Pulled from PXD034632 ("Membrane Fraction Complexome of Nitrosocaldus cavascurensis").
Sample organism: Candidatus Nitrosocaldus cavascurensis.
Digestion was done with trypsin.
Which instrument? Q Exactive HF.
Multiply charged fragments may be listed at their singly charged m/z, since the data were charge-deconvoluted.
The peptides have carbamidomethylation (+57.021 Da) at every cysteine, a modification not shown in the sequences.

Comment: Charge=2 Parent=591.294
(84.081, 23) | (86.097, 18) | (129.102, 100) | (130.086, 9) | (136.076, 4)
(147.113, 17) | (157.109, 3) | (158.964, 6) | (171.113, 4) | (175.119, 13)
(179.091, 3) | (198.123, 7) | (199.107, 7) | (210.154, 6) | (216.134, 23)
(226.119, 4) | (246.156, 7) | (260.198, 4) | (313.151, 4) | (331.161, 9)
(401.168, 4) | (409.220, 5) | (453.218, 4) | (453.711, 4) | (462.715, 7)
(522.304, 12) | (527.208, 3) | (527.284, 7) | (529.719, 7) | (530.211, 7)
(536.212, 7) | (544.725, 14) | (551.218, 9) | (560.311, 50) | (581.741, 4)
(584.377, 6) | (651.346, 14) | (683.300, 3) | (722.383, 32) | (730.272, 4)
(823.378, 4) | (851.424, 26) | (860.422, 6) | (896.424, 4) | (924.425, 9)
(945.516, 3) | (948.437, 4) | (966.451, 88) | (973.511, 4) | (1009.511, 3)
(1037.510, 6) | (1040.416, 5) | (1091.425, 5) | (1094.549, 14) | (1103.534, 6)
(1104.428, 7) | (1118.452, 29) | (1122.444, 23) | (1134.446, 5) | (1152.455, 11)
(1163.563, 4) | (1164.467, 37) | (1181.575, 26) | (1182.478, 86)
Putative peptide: SKDEAELYAR [very strong, 99%]
PTMs: none | Monoisotopic mass: 1180.5724 Da | Cleavages seen: 9 of 9 | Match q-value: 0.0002 | Taxon: Candidatus Nitrosocaldus
Annotated peaks:
ion	m/z
y8	966.451
y6	722.383
p	1181.575
y7	851.424
immonium K-NH3	84.081
b2	216.134
immonium L/I	86.097
y5	651.346
y9	1094.549
y1	175.119
y4	522.304
b3	331.161
b2-NH3	199.107
y2	246.156
b2-H2O	198.123
y3	409.220
b3-H2O	313.151
immonium Y	136.076
y8-H2O	948.437
y1-H2O	157.109